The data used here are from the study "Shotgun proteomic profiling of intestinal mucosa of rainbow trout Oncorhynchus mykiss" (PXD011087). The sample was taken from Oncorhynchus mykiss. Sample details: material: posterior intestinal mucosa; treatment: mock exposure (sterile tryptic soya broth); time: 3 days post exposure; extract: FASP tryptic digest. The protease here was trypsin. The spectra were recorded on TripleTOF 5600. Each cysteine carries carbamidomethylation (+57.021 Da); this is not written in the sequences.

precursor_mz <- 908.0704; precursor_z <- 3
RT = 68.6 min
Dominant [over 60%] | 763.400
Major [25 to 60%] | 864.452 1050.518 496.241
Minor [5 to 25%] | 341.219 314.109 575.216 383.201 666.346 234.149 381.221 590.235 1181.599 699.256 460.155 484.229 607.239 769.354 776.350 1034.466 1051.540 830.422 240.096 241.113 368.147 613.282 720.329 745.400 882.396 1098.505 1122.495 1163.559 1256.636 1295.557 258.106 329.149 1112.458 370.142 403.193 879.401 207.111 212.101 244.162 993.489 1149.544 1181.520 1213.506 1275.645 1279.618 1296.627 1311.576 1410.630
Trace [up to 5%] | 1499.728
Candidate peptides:
- DSEQTSSSLYSQNNMWTPAVDFSK (confidence 90%)
Chemical formula: C116H172N30O44S
Precursor mass error: +1.1 ppm
Share of listed intensity explained: 43%
Bond coverage: 8 of 23
Measured neutral mass: 2721.189 Da
Order not fixed by the main ion series: D1-S11, Q12-M15, A19-V20, S23-K24
Annotated peaks:
mz,ion
234.15,y2 +SK
381.22,y3 +F
496.24,y4 +D
666.35,y6 +AV
763.40,y7 +P
864.45,y8 +T
1050.52,y9 +W
769.35,y13 2+
745.40,y7-H2O
1163.56,y10-H2O
1295.56,b12-H2O